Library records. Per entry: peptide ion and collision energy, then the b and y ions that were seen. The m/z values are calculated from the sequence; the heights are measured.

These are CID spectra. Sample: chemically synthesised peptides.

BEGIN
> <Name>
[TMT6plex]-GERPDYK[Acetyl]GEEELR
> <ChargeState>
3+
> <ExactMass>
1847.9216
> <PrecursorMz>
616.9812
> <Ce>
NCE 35
peak	Peak m/z	intensity	assignment
1	287.192	400	b1
2	288.203	2600	y2
3	392.711	4599	b5(2+)
4	416.234	300	b2
5	417.246	500	y3
6	474.243	200	b6(2+)
7	546.288	700	y4
8	559.296	700	b7(2+)
9	572.335	100	b3
10	587.806	100	b8(2+)
11	652.328	1999	b9(2+)
12	675.331	200	y5
13	716.849	2199	b10(2+)
14	717.355	1600	y11(2+)
15	732.352	1300	y6
16	781.370	400	b11(2+)
17	781.876	9999	y12(2+)
18	784.415	600	b5
19	837.912	900	b12(2+)
20	902.458	500	y7
21	947.478	500	b6
22	1065.521	2099	y8
23	1277.601	200	y10
END

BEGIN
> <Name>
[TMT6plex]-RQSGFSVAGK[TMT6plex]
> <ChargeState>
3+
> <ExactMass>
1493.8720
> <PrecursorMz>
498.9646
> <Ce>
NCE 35
peak	Peak m/z	intensity	assignment
1	193.639	400	b1(2+)
2	217.152	100	y2(2+)
3	252.671	200	y3(2+)
4	257.669	200	b2(2+)
5	301.185	400	b3(2+)
6	329.695	500	b4(2+)
7	345.721	400	y5(2+)
8	376.276	2700	y1
9	386.271	900	b1
10	403.230	1500	b5(2+)
11	419.255	300	y6(2+)
12	433.297	9999	y2
13	446.746	6401	b6(2+)
14	447.766	2800	y7(2+)
15	491.282	800	y8(2+)
16	504.334	6098	y3
17	514.330	1000	b2
18	531.798	5200	b8(2+)
19	555.311	1500	y9(2+)
20	560.309	1600	b9(2+)
21	601.362	500	b3
22	603.403	2300	y4
23	658.383	400	b4
24	690.435	1200	y5
25	805.452	1200	b5
26	837.503	200	y6
27	892.484	1000	b6
28	894.525	200	y7
29	981.557	100	y8
30	991.552	400	b7
31	1062.589	100	b8
32	1119.611	100	b9
END

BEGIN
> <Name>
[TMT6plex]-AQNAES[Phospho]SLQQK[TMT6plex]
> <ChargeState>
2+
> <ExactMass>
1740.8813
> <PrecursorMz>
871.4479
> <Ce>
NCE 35
peak	Peak m/z	intensity	assignment
1	301.207	900	b1
2	376.276	3798	y1
3	429.266	1700	b2
4	500.257	100	y6(2+)
5	504.334	3000	y2
6	543.309	2199	b3
7	600.297	300	y8(2+)
8	614.346	2500	b4
9	632.393	3200	y3
10	657.319	200	y9(2+)
11	721.348	200	y10(2+)
12	743.389	6699	b5
13	745.477	2500	y4
14	832.509	9999	y5
15	910.387	200	b6
16	999.507	2300	y6
17	1110.503	1300	b8
18	1128.550	200	y7
19	1199.587	900	y8
20	1238.562	1500	b9
21	1313.630	1000	y9
22	1366.620	1600	b10
END

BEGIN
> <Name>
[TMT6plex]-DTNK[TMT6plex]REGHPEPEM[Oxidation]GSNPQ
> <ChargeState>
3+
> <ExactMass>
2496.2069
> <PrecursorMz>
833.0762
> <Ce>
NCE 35
peak	Peak m/z	intensity	assignment
1	244.129	300	y2
2	345.197	200	b1
3	601.848	300	b6(2+)
4	630.359	100	b7(2+)
5	698.888	1600	b8(2+)
6	747.415	100	b9(2+)
7	778.304	200	y7
8	790.842	300	y14(2+)
9	811.936	9999	b10(2+)
10	875.356	400	y8
11	924.984	500	b12(2+)
12	998.502	200	b13(2+)
13	1027.012	100	b14(2+)
14	1070.528	200	b15(2+)
15	1077.016	400	y17(2+)
16	1101.452	300	y10
17	1127.550	3401	b16(2+)
END